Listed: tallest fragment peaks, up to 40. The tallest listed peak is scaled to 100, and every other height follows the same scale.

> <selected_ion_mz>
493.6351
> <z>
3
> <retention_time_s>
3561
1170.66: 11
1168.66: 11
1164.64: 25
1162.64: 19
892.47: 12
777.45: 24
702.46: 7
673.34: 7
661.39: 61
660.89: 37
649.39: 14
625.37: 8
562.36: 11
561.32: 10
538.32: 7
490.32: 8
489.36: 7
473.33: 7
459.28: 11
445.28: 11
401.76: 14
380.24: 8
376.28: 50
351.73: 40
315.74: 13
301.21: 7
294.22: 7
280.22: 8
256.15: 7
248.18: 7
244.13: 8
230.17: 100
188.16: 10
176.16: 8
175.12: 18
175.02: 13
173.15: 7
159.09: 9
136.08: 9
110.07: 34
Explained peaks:
376.28,y1
562.36,y2
649.39,y3
777.45,y5
892.47,y6
294.22,b1^2
702.46,b2
351.73,b2^2
380.24,b3^2
459.28,b5^2
159.09,imm(W)
230.17,cleaved tag
Plausible peptides:
1. [TMT6plex]-K[TMT6plex]DGASWK[TMT6plex], 0.99
Mods: a TMT 6/10/11-plex tag on the N-terminus, a TMT 6/10/11-plex tag on K1 and a TMT 6/10/11-plex tag on K7
Formula: C59[13C]12H114N13[15N]3O17
Monoisotopic mass: 1477.8861 Da
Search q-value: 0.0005
Organism: Saccharomyces cerevisiae
Measured neutral mass: 1477.883 Da

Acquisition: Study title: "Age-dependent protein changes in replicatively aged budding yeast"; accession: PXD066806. The analysed material came from Saccharomyces cerevisiae. Recorded for this sample: strain: BY4743 (diploid); material: isolated nuclei. The peptides result from digestion with trypsin. The mass spectrometer was Q Exactive.